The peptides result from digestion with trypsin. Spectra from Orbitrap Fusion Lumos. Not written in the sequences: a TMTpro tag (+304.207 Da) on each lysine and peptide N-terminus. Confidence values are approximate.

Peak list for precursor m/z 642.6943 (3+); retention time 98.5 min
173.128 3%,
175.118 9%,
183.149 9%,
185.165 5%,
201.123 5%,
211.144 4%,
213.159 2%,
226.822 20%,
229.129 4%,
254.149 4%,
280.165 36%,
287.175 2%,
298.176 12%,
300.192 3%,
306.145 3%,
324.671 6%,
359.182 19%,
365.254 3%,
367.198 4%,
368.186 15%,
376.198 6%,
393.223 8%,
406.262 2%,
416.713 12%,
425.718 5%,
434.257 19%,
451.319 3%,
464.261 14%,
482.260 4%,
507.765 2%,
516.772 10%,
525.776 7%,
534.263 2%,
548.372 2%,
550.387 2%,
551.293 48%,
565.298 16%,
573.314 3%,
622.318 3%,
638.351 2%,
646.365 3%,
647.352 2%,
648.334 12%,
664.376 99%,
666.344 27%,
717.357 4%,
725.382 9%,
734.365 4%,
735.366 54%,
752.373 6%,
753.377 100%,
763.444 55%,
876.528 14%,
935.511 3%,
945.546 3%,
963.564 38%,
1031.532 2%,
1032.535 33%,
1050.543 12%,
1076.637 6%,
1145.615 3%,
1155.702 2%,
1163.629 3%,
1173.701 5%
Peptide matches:
1. EMTSPLSLVISAFAR: 99%
PTMs: only the fixed ones | Monoisotopic mass: 1925.0617 Da | Share of listed intensity explained: 82% | Backbone bonds with an ion: 13 of 14 | Observed mass: 1925.061 Da | Order not fixed by the main ion series: F13-A14
Annotated peaks:
175.118 y1
393.223 y3
464.261 y4
551.293 y5
664.376 y6
763.444 y7
876.528 y8
963.564 y9
1076.637 y10
1173.701 y11
434.257 b1
565.298 b2
666.344 b3
753.377 b4
1050.543 b7
1163.629 b8
229.129 y2-NH3
376.198 y3-NH3
534.263 y5-NH3
646.365 y6-H2O
647.352 y6-NH3
945.546 y9-H2O
648.334 b3-H2O
735.366 b4-H2O
1032.535 b7-H2O
1145.615 b8-H2O
406.262 a1
638.351 a3
725.382 a4
173.128 internal-LS-CO
183.149 internal-PL-CO
185.165 internal-LV-CO
201.123 internal-LS
211.144 internal-PL
213.159 internal-LV
280.165 internal-SPL-H2O
298.176 internal-SPL
300.192 internal-SLV
306.145 internal-SAF